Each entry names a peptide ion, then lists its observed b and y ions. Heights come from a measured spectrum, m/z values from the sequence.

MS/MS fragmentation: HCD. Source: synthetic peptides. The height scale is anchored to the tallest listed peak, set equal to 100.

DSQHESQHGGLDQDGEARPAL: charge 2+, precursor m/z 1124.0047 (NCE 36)
203.066 2 b(2)
300.192 19 y(3)
456.293 10 y(4)
468.184 43 b(4)
527.330 48 y(5)
597.226 60 b(5)
646.269 2 b(12)^2
656.373 3 y(6)
684.258 24 b(6)
713.394 100 y(7)
718.350 6 y(14)^2
767.811 2 b(14)^2
812.317 23 b(7)
825.895 7 y(16)^2
828.421 12 y(8)
860.843 2 b(16)^2
890.416 6 y(17)^2
949.376 19 b(8)
956.480 57 y(9)
958.946 28 y(18)^2
974.412 12 b(18)^2
1006.397 8 b(9)
1022.939 2 b(19)^2
1058.457 7 b(20)^2
1063.419 6 b(10)
1066.491 17 y(20)^2
1071.506 19 y(10)
1176.503 6 b(11)
1184.591 5 y(11)
1241.612 13 y(12)
1291.530 10 b(12)
1298.634 43 y(13)
1435.692 16 y(14)
1534.615 3 b(14)

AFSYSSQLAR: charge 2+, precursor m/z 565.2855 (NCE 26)
175.119 5 y(1)
219.113 39 b(2)
246.156 6 y(2)
306.145 17 b(3)
359.240 5 y(3)
412.717 3 y(7)^2
456.233 4 y(8)^2
487.299 5 y(4)
529.767 4 y(9)^2
574.331 20 y(5)
661.363 58 y(6)
824.426 32 y(7)
911.458 100 y(8)

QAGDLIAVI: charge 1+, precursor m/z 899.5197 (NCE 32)
200.103 24 b(2)
231.170 7 y(2)
257.124 9 b(3)
372.151 76 b(4)
485.235 100 b(5)
598.320 45 b(6)
669.357 48 b(7)
768.425 15 b(8)

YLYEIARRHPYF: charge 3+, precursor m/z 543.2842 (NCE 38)
166.086 13 y(1)
277.155 8 b(2)
329.150 6 y(2)
426.202 10 y(3)
455.245 2 b(7)^2
530.296 13 y(8)^2
594.817 18 y(9)^2
650.352 2 b(10)^2
676.349 100 y(10)^2
719.362 3 y(5)
732.891 47 y(11)^2
909.483 9 b(7)

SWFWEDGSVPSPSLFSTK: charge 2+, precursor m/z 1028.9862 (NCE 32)
147.113 2 y(1)
248.160 3 y(2)
274.119 53 b(2)
335.193 7 y(3)
421.187 20 b(3)
482.261 19 y(4)
595.345 6 y(5)
607.266 6 b(4)
682.377 2 y(6)
736.309 3 b(5)
779.430 30 y(7)
866.462 5 y(8)
908.357 1 b(7)
963.515 100 y(9)
1062.583 9 y(10)
1149.615 4 y(11)
1206.636 10 y(12)
1321.663 10 y(13)
1450.706 8 y(14)
1636.785 4 y(15)

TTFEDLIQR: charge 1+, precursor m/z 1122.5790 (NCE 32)
175.119 37 y(1)
203.103 4 b(2)
303.178 10 y(2)
416.262 7 y(3)
479.214 6 b(4)
529.346 100 y(4)
594.241 32 b(5)
644.373 25 y(5)
707.325 17 b(6)
773.415 3 y(6)
820.409 6 b(7)
920.484 4 y(7)
1021.531 3 y(8)

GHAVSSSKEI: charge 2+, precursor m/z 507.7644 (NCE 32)
132.102 5 y(1)
195.088 100 b(2)
261.145 3 y(2)
266.125 60 b(3)
365.193 17 b(4)
389.239 11 y(3)
442.217 17 b(9)^2
452.225 7 b(5)
476.271 8 y(4)
479.254 8 y(9)^2
539.257 4 b(6)
563.304 4 y(5)
626.289 9 b(7)
650.336 20 y(6)
749.404 17 y(7)
754.384 6 b(8)
820.441 32 y(8)

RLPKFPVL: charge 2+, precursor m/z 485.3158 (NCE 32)
132.102 5 y(1)
231.170 9 y(2)
270.192 14 b(2)
321.708 19 b(5)^2
328.223 40 y(3)
367.245 2 b(3)
370.234 68 b(6)^2
419.769 52 b(7)^2
475.292 8 y(4)
495.340 48 b(4)
642.409 100 b(5)
700.439 2 y(6)
838.530 3 b(7)

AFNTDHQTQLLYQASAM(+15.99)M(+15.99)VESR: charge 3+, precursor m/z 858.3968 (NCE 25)
175.119 8 y(1)
219.113 3 b(2)
262.151 24 y(2)
391.194 24 y(3)
392.670 8 y(6)^2
428.189 7 y(7)^2
471.705 18 y(8)^2
490.262 7 y(4)
507.223 11 y(9)^2
522.231 21 b(9)^2
571.252 13 y(10)^2
578.773 85 b(10)^2
635.315 48 b(11)^2
637.297 16 y(5)
652.784 21 y(11)^2
709.326 5 y(12)^2
716.846 30 b(12)^2
765.868 3 y(13)^2
780.876 19 b(13)^2
784.333 31 y(6)
814.348 3 b(7)
816.394 58 b(14)^2
855.370 35 y(7)
859.910 6 b(15)^2
915.396 6 b(8)
942.402 100 y(8)
968.947 4 b(17)^2
1013.439 89 y(9)
1043.454 27 b(9)
1091.998 4 b(19)^2
1141.498 48 y(10)
1156.538 54 b(10)
1269.622 68 b(11)
1304.561 29 y(11)
1417.645 6 y(12)
1432.686 27 b(12)
1560.744 8 b(13)
1631.781 7 b(14)
1718.813 2 b(15)

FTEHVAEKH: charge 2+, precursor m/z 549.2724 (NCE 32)
156.077 100 y(1)
284.172 10 y(2)
360.693 7 y(6)^2
425.214 14 y(7)^2
475.738 12 y(8)^2
484.251 16 y(4)
515.225 22 b(4)
583.320 16 y(5)
614.293 17 b(5)
685.330 14 b(6)
720.379 16 y(6)
814.373 17 b(7)
849.421 11 y(7)
942.468 12 b(8)

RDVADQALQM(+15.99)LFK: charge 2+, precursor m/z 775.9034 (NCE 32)
147.113 50 y(1)
272.135 13 b(2)
294.181 91 y(2)
343.167 5 b(6)^2
371.204 5 b(3)
378.685 29 b(7)^2
407.265 28 y(3)
435.227 43 b(8)^2
442.241 8 b(4)
499.257 33 b(9)^2
554.301 14 y(4)
557.268 100 b(5)
572.774 92 b(10)^2
629.316 7 b(11)^2
682.359 10 y(5)
685.326 26 b(6)
756.363 71 b(7)
866.480 5 y(7)
869.448 82 b(8)
994.539 15 y(8)
997.506 66 b(9)
1109.566 3 y(9)
1144.542 35 b(10)
1180.603 3 y(10)
1257.626 27 b(11)
1404.694 14 b(12)

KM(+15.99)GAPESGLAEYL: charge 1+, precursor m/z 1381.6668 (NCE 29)
404.196 9 b(4)
501.249 2 b(5)
630.292 18 b(6)
665.350 4 y(6)
717.324 15 b(7)
752.383 4 y(7)
774.345 7 b(8)
887.429 27 b(9)
958.466 25 b(10)
978.478 100 y(9)
1049.515 7 y(10)
1087.509 39 b(11)
1106.536 13 y(11)
1250.572 34 b(12)
1253.572 6 y(12)

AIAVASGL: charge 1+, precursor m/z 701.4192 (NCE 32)
132.102 3 y(1)
185.128 28 b(2)
189.123 9 y(2)
256.166 100 b(3)
276.155 13 y(3)
347.193 8 y(4)
355.234 31 b(4)
426.271 7 b(5)
446.261 5 y(5)
513.303 2 b(6)
517.298 2 y(6)
570.325 2 b(7)

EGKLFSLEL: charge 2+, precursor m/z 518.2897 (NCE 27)
132.102 100 y(1)
261.145 22 y(2)
315.166 4 b(3)
374.229 9 y(3)
428.250 9 b(4)
452.742 4 b(8)^2
461.261 5 y(4)
575.319 23 b(5)
662.351 18 b(6)
775.435 47 b(7)
849.508 3 y(7)
904.477 45 b(8)
906.529 3 y(8)